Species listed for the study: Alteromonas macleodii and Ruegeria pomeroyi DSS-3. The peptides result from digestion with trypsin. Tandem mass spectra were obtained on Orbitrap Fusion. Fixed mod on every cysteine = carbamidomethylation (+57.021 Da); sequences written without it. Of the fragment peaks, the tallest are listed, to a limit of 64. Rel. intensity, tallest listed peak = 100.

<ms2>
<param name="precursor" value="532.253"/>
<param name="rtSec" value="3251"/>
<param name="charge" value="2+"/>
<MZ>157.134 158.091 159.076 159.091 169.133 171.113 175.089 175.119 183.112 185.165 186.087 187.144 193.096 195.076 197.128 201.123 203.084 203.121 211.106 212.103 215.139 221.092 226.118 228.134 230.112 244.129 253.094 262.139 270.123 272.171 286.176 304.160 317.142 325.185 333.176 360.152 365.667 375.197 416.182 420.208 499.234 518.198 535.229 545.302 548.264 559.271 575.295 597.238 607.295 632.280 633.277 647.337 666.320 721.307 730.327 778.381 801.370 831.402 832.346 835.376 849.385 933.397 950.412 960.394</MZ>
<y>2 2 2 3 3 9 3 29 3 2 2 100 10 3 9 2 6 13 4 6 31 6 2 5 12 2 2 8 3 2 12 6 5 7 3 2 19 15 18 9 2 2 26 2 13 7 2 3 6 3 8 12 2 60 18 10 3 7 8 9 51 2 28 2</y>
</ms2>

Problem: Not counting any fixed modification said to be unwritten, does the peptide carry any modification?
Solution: No modifications to list.

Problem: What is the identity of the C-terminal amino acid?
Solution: R, that is, arginine.

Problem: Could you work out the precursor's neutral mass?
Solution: 1062.491 Da, which is the difference m/z − 1.00728 multiplied by 2.

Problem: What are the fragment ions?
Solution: 187.144 (a2), 721.307 (y5), 215.139 (b2), 175.119 (y1), 950.412 (y7), 535.229 (y4), 416.182 (y6-H2O 2+), 375.197 (y3), 230.112 (TQ internal), 197.128 (b2-H2O), 832.346 (y6-NH3), 325.185 (b3-H2O), 304.160 (y2), 212.103 (TQ-H2O internal), 159.091 (immonium W), 518.198 (y4-NH3), 158.091 (y1-NH3)

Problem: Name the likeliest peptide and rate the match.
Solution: ITQWCAER [0.99]